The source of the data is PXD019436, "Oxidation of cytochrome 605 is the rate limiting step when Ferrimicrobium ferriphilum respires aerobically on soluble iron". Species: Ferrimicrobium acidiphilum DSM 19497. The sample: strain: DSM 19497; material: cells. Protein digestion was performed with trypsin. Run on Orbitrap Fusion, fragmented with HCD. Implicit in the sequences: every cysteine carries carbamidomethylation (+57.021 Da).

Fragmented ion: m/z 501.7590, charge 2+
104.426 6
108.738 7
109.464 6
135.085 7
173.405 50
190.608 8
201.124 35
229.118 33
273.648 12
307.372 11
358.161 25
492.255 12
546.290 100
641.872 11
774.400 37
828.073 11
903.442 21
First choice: VEEVPSSQK
Certainty: near certain
Alternatives: none found
PTMs: none
Molecular formula: C42H71N11O17
Monoisotopic mass: 1001.5029 Da
Mass error: +0.5 ppm
Backbone bonds with an ion: 4 of 8
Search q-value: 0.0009
Protein: Phage tail sheath protein (FEAC_28460, A0A0D8FR14)
Species: Ferrimicrobium acidiphilum
Order not shown by the fragments: P5-K9
Peak annotations:
m/z 201.124: a2+
m/z 229.118: b2+
m/z 273.648: y5++
m/z 358.161: b3+
m/z 546.290: y5+
m/z 774.400: y7+
m/z 903.442: y8+